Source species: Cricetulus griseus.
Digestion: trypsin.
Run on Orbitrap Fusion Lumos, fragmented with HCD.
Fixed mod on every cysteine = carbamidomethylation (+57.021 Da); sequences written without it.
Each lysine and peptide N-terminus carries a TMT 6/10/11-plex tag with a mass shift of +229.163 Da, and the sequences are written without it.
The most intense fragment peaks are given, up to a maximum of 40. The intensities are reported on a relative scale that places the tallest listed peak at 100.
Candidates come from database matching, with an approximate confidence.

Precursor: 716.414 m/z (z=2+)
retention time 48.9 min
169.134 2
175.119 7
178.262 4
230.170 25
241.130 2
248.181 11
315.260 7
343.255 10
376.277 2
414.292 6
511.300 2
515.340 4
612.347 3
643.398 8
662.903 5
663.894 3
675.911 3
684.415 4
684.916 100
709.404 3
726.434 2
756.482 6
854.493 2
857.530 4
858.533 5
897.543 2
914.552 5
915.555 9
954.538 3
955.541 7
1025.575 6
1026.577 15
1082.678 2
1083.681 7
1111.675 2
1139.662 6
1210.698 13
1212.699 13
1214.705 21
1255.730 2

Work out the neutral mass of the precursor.
1430.813 Da, the result of (m/z minus 1.00728) times 2.

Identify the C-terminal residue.
R, that is, arginine.

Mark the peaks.
ion	m/z
y1	175.12
b1	343.26
b2	414.29
b3	515.34
b4	643.40
b5	756.48
b6	857.53
b7	914.55
y5-CH4SO	511.30
y6-CH4SO	612.35
y9-CH4SO	954.54
y10-CH4SO	1025.58
a1	315.26
parent-CH4SO 2+	684.42
intact tag	230.17

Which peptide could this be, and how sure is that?
LATQLTGPVM(ox)R (99%)

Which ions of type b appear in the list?
b1, b2, b3, b4, b5, b6 and b7.

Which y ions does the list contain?
y1.

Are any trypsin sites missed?
No missed sites.

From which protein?
Large ribosomal subunit protein eL13 (RPL13, Q9Z313), residues 146 to 156; number of other genes with the same peptide: 3.